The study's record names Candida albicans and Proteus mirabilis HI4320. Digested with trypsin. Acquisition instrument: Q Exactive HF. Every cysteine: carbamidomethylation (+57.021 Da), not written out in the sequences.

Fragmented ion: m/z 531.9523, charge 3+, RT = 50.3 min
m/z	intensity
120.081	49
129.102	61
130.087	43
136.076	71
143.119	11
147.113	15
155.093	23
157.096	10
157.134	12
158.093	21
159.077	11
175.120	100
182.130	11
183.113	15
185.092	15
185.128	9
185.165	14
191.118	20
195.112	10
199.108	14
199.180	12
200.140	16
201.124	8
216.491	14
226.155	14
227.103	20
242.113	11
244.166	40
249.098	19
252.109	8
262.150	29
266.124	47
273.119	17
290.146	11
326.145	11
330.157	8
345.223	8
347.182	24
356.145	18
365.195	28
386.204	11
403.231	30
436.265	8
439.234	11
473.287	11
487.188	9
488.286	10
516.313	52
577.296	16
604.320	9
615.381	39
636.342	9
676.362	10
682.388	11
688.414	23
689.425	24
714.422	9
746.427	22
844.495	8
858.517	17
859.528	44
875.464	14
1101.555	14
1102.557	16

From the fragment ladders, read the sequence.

The neutral mass calculated from the precursor m/z 531.9523 and charge 3+ is 1592.835 Da.

With water plus a proton (19.018) as the starting point, the y ladder from the C-terminus reads:
y1 175.120: +156.102 = R
y2 290.146: +115.026 = D
y3 403.231: +113.085 = L/I
y4 516.313: +113.082 = L/I
y5 615.381: +99.068 = V
y6 746.427: +131.046 = M
y7 875.464: +129.037 = E
y9 1101.555: +226.091 = perhaps E + P (order unknown)
Gap between the last y ion and the whole peptide (MH+): 492.29 = a gap of unknown composition

The b ladder begins at 1.007 (a proton) and is read from the N-terminus:
b2 266.124: +265.117 = perhaps H + Q (order unknown)
b3 365.195: +99.071 = V

From b 365.195, y 1101.555 and the neutral mass: 128.10 = K

So far the sequence reads [gap 265.117]VK[gap 226.091]EMVLLDR, with masses in place of the unread parts. Leu and Ile weigh the same, so both are written L.

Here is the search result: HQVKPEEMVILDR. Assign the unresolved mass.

Gap 265.117 -> HQ (265.117)
Gap 226.091 -> PE (226.095)
Peptide mass: 1592.834 Da (calculated).

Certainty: 99%
Labelled peaks: 158.093: y1-NH3+; 175.120: y1+; 249.098: b2-NH3+; 266.124: b2+; 273.119: y2-NH3+; 290.146: y2+; 347.182: b3-H2O+; 356.145: int. PEE; 365.195: b3+; 386.204: y3-NH3+; 403.231: y3+; 487.188: int. PEEM; 516.313: y4+; 615.381: y5+; 746.427: y6+; 875.464: y7+; 1101.555: y9+; 1102.557: y9+ M+1